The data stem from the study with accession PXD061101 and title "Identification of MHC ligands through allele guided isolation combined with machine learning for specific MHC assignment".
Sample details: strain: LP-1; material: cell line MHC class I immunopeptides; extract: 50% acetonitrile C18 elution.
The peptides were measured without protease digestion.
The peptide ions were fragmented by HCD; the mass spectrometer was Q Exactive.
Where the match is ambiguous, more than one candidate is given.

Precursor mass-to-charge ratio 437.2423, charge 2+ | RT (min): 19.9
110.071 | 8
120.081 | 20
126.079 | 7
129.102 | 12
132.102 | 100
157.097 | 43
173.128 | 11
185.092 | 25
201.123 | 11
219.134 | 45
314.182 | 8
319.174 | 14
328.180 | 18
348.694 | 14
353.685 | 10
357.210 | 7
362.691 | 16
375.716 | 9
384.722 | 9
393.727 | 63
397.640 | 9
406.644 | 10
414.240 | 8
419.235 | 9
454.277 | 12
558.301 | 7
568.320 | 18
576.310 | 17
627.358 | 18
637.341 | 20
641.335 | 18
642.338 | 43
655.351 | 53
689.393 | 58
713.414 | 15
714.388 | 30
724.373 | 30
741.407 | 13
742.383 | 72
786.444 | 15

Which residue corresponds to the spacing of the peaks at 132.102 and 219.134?
Observed difference: 87.032. Matching residue: serine (S). Residue mass: 87.032.

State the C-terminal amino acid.
Leucine or isoleucine, i.e. L/I.

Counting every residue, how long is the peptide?
It contains 9 residues.

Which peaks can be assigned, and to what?
132.102 (y1+ +L), 219.134 (y2+ +S), 576.310 (y6+), 689.393 (y7+ +L), 786.444 (y8+ +P), 393.727 (y8++), 185.092 (b2+ +SP), 454.277 (b4+ +LR), 568.320 (b6+ +GG), 655.351 (b7+ +S), 328.180 (b7++), 742.383 (b8+ +S), 201.123 (y2-H2O+), 558.301 (y6-H2O+), 384.722 (y8-H2O++), 637.341 (b7-H2O+), 319.174 (b7-H2O++), 724.373 (b8-H2O+), 362.691 (b8-H2O++), 157.097 (a2+), 627.358 (a7+), 714.388 (a8+)

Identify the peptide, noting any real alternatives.
SPLRGGSSL
P(correct): 99%

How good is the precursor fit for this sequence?
The m/z calculates to 437.2431, so the error is -1.8 ppm.